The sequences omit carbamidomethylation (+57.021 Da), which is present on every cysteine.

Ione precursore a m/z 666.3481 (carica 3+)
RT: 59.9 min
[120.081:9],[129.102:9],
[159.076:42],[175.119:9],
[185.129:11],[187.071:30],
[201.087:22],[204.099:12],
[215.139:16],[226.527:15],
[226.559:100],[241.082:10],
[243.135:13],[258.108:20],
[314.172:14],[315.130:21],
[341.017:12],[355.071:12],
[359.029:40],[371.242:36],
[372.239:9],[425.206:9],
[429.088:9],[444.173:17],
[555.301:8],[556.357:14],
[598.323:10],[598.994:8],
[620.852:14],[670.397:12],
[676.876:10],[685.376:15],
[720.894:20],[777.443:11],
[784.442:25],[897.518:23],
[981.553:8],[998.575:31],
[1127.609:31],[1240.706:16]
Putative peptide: DAQELAELETLNNGKPVR - almost certain
Modified residues: none; Elemental formula: C84H141N25O31; Monoisotopic mass: 1996.0225 Da; Precursor error: -0.0 ppm; Explained intensity: 64%; Observed mass: 1996.022 Da; Order taken from the database: D1-A2, G14-K15, P16-V17
Labelled peaks:
159.076,a2
175.119,y1
185.129,int LA
187.071,b2
201.087,int AE
215.139,int TL
243.135,int EL
258.108,int QE
314.172,int ELA
315.130,b3
371.242,y3
444.173,b4
555.301,y10-H2O(2+)
556.357,y5
620.852,y11(2+)
670.397,y6
685.376,y12(2+)
720.894,y13(2+)
777.443,y14(2+)
784.442,y7
897.518,y8
981.553,y9-NH3
998.575,y9
1127.609,y10
1240.706,y11

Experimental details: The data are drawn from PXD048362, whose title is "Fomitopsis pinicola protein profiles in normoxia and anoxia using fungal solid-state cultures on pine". Species: Fomitopsis pinicola. Protein digestion was performed with trypsin. Run on Orbitrap Exploris 480.